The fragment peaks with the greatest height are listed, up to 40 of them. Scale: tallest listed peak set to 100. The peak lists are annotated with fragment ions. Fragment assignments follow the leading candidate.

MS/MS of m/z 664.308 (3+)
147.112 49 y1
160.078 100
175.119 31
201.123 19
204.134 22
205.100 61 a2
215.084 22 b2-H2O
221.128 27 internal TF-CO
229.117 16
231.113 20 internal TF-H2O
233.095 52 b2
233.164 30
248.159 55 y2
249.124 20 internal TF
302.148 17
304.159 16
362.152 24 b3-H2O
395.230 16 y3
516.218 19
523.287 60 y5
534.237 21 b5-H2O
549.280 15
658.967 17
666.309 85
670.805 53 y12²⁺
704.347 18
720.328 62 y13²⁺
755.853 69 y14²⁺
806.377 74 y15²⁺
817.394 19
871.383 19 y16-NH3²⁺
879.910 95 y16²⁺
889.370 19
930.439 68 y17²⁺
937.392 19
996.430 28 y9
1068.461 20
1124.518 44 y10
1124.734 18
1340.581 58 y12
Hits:
- MTFTAVSEKDDQDGAFTK, probability 99%
Formula: C85H131N21O32S
Neutral mass: 1989.902 Da
Order taken from the database: S7-E8, D10-D13, G14-A15

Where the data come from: The sample was prepared from Homo sapiens. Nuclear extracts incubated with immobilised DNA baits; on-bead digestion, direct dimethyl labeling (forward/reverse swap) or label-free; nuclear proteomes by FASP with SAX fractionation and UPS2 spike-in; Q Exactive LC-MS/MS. Sample conditions: strain: K562; treatment: none (nuclear proteome); extract: nuclear extract, FASP digest; method: label-free, SAX fractionation; fraction: SAX pH 5. Peptide fragmentation: HCD.